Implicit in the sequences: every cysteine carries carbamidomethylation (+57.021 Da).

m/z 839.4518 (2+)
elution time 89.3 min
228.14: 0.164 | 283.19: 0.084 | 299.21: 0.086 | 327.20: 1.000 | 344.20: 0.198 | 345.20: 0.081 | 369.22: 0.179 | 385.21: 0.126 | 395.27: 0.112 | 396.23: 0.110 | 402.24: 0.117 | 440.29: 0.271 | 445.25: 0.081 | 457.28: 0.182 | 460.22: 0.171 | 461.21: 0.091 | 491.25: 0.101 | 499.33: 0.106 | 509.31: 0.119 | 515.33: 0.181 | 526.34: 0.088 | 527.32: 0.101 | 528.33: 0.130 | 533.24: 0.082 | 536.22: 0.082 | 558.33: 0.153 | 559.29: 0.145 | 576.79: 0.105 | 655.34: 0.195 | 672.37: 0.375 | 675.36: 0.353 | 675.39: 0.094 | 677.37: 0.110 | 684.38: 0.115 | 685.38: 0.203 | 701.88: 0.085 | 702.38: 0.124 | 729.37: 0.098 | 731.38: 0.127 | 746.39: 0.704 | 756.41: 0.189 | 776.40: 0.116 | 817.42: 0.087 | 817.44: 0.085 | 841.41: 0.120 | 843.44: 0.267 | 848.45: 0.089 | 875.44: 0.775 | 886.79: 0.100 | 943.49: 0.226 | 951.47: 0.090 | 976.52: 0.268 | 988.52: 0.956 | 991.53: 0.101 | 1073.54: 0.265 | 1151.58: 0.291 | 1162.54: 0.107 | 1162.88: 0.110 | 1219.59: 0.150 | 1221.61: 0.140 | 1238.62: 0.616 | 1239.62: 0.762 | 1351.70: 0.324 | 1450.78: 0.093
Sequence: NIVLSYLEACLINR - 99%
Modifications: only the fixed ones
Elemental formula: C74H124N20O22S
Cleavages seen: 10 of 13
Measured neutral mass: 1676.889 Da
Peak labels: 228.14 (b2), 299.21 (a3), 327.20 (b3), 402.24 (y3), 440.29 (b4), 499.33 (a5), 509.31 (b5-H2O), 515.33 (y4), 527.32 (b5), 672.37 (b6-H2O), 675.36 (y5), 729.37 (y6-NH3), 746.39 (y6), 875.44 (y7), 988.52 (y8), 1151.58 (y9), 1221.61 (y10-NH3), 1238.62 (y10), 1239.62 (y10 M+1), 1351.70 (y11), 1450.78 (y12)
Looks chimeric with: MLVLFETSAGYAVFK (2+, m/z 838.44): 344.20 (b3), 457.28 (b4), 684.38 (y6), 943.49 (y9)

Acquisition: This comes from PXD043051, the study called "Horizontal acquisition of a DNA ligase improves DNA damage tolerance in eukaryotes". The sample under study is from Adineta vaga. Peptides were generated by digestion with trypsin. Acquisition was done on timsTOF Pro.